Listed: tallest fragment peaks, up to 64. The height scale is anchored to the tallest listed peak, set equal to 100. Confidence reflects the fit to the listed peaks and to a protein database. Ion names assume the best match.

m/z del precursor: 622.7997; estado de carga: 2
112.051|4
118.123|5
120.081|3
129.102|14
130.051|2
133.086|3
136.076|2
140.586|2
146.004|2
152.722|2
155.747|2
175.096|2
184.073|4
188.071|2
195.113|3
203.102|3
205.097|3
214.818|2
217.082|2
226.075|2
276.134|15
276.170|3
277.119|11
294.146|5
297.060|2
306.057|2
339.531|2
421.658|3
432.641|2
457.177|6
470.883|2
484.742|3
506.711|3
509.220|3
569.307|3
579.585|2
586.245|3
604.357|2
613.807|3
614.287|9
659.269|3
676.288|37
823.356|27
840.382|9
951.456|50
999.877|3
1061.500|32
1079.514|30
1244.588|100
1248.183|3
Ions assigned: y2 +QF (294.146), y4 +FK (569.307), b6 (676.288), b7 +F (823.356), b8 +K (951.456), b9 +Q (1079.514), y2-H2O (276.134), y2-NH3 (277.119), b6-NH3 (659.269), b9-H2O (1061.500), prec-NH3(2+) (614.287), prec (1244.588), int. ES (217.082), int. FK (276.170), imm. F (120.081)
Shortlist:
  RESSTDFKQF | 90%
Mods: none | Elemental formula: C54H81N15O19 | Theoretical neutral mass: 1243.5833 Da | Error: +1.2 ppm | Share of listed intensity explained: 75% | Backbone bonds with an ion: 4 of 9 | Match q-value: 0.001 | Protein: Sulfate transporter (SLC26A2, P50443) | Position in protein: 33-42

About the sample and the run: Derived from Homo sapiens. Recorded for this sample: material: primary tumor tissue (sigmoid colon); clinical group: colon adenocarcinoma; extract: HLA class I peptides (W6/32 immunoprecipitation). No digest: the peptides were measured without adding a protease. Instrument = Orbitrap Ascend.